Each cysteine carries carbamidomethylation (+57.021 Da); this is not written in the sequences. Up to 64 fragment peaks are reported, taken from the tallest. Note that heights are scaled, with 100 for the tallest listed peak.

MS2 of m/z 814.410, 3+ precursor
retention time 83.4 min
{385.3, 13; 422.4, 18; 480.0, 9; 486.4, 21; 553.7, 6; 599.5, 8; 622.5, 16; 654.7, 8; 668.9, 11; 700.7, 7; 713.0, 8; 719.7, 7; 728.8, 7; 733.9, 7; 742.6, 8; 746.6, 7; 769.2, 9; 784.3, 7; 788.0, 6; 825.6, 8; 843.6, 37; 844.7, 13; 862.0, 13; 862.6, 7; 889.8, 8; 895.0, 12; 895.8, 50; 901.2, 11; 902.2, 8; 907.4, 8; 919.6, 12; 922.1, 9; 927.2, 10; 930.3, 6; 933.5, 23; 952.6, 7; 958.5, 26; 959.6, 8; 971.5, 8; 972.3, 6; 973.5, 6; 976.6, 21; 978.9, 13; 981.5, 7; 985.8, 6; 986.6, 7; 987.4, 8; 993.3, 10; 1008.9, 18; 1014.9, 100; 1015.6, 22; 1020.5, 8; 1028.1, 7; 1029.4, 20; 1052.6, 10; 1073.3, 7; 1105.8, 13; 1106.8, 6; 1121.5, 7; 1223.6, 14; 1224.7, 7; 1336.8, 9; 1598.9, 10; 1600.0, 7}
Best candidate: [-17.0265]-QSPVNIETSHM[+15.9949]IFDPFLTPLR
Confidence: 0.99
Next best: none close
PTMs: cyclisation to pyroglutamate on the N-terminus and oxidation on M11 | Elemental formula: C111H169N27O33S | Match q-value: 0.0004 | Neutral mass: 2440.208 Da | Order not fixed by the main ion series: Q1-I6, E7-M11, P19-R21
Assigned peaks:
385.3 y3
422.4 y7(2+)
480.0 y8(2+)
486.4 y4
553.7 y9(2+)
599.5 y5
622.5 b6
668.9 b12(2+)
742.6 b13(2+)
746.6 y6
825.6 y7-18
843.6 y7
844.7 y7 13C
922.1 b16(2+)
958.5 y8
959.6 y8 13C
978.9 b17(2+)
1014.9 y17-18(2+)
1029.4 b18(2+)
1105.8 y9
1106.8 y9 13C
1223.6 b11
1224.7 b11 13C
1336.8 b12
1598.9 b14
1600.0 b14 13C

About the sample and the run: The study's record names Mus musculus and Rattus norvegicus. Experimental condition: material: brain membrane fraction; treatment: affinity purification with anti-NRX1-3; method: Orbitrap Elite, CID top10. Enzyme: trypsin. The experiment used CID for fragmentation. Expect fragment mass errors of up to 0.5 m/z.